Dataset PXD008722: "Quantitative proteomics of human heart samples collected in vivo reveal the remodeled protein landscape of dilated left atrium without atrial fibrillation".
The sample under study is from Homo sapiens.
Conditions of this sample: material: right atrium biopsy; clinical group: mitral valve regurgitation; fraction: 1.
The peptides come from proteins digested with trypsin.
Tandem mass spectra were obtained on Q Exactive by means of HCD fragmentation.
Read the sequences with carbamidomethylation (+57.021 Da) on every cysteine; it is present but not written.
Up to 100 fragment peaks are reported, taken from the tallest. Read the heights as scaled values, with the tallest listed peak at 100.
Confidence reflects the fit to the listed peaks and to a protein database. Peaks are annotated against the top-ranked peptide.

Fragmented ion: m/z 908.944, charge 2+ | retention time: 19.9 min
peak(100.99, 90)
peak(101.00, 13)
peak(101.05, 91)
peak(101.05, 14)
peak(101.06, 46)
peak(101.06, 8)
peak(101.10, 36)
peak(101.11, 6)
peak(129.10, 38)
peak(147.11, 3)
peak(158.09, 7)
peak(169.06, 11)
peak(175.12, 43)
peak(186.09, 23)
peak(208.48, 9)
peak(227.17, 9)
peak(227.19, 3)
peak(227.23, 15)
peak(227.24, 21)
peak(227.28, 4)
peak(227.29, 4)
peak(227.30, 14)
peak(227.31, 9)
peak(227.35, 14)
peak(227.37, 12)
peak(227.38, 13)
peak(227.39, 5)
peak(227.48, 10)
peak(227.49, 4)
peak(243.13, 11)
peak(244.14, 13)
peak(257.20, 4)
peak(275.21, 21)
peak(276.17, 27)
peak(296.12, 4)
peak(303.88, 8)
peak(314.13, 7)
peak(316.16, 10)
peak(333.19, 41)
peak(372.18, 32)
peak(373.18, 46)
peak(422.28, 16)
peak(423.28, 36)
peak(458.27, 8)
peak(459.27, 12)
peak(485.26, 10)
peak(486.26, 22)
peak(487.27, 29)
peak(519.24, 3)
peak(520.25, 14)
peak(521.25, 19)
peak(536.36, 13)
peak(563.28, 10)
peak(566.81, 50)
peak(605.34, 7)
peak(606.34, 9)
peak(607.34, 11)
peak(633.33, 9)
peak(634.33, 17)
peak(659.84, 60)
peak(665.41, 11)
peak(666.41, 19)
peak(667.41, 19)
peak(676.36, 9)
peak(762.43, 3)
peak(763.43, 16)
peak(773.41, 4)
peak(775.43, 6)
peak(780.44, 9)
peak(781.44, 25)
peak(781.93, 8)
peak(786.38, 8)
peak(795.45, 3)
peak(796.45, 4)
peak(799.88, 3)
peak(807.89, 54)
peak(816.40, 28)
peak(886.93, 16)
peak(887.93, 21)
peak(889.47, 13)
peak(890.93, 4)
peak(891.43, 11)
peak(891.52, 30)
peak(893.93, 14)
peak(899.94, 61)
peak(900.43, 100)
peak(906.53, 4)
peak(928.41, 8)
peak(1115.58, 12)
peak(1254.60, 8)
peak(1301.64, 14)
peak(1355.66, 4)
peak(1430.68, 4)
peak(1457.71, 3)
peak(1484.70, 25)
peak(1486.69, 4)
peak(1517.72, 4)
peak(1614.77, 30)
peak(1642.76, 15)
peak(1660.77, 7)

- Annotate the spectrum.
  175.12 y1 | 333.19 y3 | 563.28 y5 | 676.36 y6 | 775.43 y7 | 889.47 y8 | 566.81 y10(2+) | 659.84 y12(2+) | 816.40 y15(2+) | 186.09 b2 | 928.41 b9 | 1254.60 b12 | 1355.66 b13 | 1484.70 b14 | 1642.76 b16 | 316.16 y3-NH3 | 1115.58 y10-NH3 | 1301.64 y12-NH3 | 1430.68 y13-NH3 | 1517.72 y14-NH3 | 1614.77 y15-NH3 | 807.89 y15-NH3(2+) | 169.06 b2-NH3 | 158.09 a2 | 899.94 precursor-H2O(2+) | 900.43 precursor-NH3(2+) | 296.12 internal PSE-H2O | 314.13 internal PSE

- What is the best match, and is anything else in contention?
  GQPSEGESRNVLTESAR (near certain)

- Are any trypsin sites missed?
  Missed cleavages: 1; C-terminal to R9.

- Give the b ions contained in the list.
  b2, b9, b12, b13, b14 and b16.

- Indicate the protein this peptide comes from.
  Glutamine amidotransferase-like class 1 domain-containing protein 3, mitochondrial (GATD3, P0DPI2), residues 95 to 111.

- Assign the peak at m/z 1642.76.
  The ion b16 accounts for m/z 1642.76: the first 16 residues (GQPSEGESRNVLTESA), charge 1+.